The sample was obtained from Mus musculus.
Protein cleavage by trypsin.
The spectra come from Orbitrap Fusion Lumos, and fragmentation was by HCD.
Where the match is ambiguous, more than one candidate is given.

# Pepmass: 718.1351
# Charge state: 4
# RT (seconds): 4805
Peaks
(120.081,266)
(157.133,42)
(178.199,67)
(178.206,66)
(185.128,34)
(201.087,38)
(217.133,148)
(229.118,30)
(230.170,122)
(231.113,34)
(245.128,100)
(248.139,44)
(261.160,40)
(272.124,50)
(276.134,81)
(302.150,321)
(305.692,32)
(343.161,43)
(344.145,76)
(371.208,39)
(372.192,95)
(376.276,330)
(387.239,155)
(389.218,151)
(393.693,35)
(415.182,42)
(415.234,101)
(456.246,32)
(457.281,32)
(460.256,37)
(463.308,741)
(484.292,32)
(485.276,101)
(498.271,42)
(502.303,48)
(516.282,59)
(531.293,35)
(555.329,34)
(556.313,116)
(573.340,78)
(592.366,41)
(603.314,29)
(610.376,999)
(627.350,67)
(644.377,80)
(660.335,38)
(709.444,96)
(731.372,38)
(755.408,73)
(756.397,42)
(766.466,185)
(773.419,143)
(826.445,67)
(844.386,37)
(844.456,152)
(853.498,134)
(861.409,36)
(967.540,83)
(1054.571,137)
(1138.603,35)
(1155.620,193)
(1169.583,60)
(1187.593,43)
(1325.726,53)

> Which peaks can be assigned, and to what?
376.276 -> y(1) +K[TMT6plex] | 463.308 -> y(2) +S | 610.376 -> y(3) +F | 305.692 -> y(3)++ | 709.444 -> y(4) +V | 766.466 -> y(5) +G | 853.498 -> y(6) +S | 967.540 -> y(7) +N | 1054.571 -> y(8) +S | 1155.620 -> y(9) +T | 1325.726 -> y(11) +GI | 276.134 -> b(2) +QF | 389.218 -> b(3) +L | 502.303 -> b(4) +L | 573.340 -> b(5) +A | 644.377 -> b(6) +A | 773.419 -> b(7) +E | 844.456 -> b(8) +A | 1187.593 -> b(11) +IDD | 592.366 -> y(3)-H2O | 1138.603 -> y(9)-NH3 | 371.208 -> b(3)-H2O | 372.192 -> b(3)-NH3 | 484.292 -> b(4)-H2O | 485.276 -> b(4)-NH3 | 555.329 -> b(5)-H2O | 556.313 -> b(5)-NH3 | 627.350 -> b(6)-NH3 | 755.408 -> b(7)-H2O | 756.397 -> b(7)-NH3 | 826.445 -> b(8)-H2O | 1169.583 -> b(11)-H2O | 248.139 -> a(2) | 157.133 -> int. LA-CO | 185.128 -> int. LA | 201.087 -> int. AE | 217.133 -> int. PF-CO | 229.118 -> int. ID | 245.128 -> int. PF | 261.160 -> int. FL | 272.124 -> int. AAE | 302.150 -> int. PFG | 343.161 -> int. AAEA | 344.145 -> int. IDD | 415.182 -> int. AIDD | 415.234 -> int. IPFG | 516.282 -> int. PFGIT | 603.314 -> int. PFGITS | 120.081 -> imm. F | 230.170 -> whole tag

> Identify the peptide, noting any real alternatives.
QFLLAAEAIDDIPFGITSNSGVFSK[TMT6plex]
Confidence: confident, 99%
Other contenders: none in contention

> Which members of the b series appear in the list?
b2, b3, b4, b5, b6, b7, b8 and b11.